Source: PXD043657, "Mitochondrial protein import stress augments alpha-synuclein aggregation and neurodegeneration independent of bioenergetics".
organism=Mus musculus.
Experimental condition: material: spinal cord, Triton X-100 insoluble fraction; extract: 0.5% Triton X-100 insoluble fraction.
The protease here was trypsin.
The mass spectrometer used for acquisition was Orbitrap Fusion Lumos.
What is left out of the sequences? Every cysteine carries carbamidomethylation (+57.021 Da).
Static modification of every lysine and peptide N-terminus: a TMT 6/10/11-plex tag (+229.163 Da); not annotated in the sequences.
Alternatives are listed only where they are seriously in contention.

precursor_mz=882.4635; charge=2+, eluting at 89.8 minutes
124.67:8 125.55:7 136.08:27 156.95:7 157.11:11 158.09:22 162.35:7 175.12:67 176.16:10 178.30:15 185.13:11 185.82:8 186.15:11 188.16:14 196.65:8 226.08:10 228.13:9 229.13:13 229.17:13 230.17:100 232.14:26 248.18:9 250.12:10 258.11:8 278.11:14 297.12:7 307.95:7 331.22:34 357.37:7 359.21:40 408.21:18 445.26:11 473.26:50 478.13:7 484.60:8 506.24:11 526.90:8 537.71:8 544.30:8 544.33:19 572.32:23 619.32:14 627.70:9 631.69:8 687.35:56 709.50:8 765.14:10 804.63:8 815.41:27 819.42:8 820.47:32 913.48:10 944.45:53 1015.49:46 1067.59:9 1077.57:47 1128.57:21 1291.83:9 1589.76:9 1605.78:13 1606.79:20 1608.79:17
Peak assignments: 175.12 y1+ +R; 820.47 y7+; 1077.57 y9+ +QE; 359.21 b1+ +E; 473.26 b2+ +N; 572.32 b3+ +V; 687.35 b4+ +D; 815.41 b5+ +Q; 944.45 b6+ +E; 1015.49 b7+ +A; 1128.57 b8+ +L; 157.11 y1-H2O+; 158.09 y1-NH3+; 229.13 y2-NH3+; 506.24 y4-NH3+; 619.32 y5-NH3+; 331.22 a1+; 445.26 a2+; 544.33 a3+; 185.13 internal AL; 228.13 internal LN; 250.12 internal NY-CO; 258.11 internal QE; 278.11 internal NY; 136.08 imm Y; 230.17 tag ion
Candidate: ENVDQEALLNYAR
How sure: very strong
Other possibilities: -
PTMs: only the fixed ones | Theoretical neutral mass: 1762.9053 Da | Matched intensity: 68% | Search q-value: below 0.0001 | Taxon: Mus musculus | Measured neutral mass: 1762.912 Da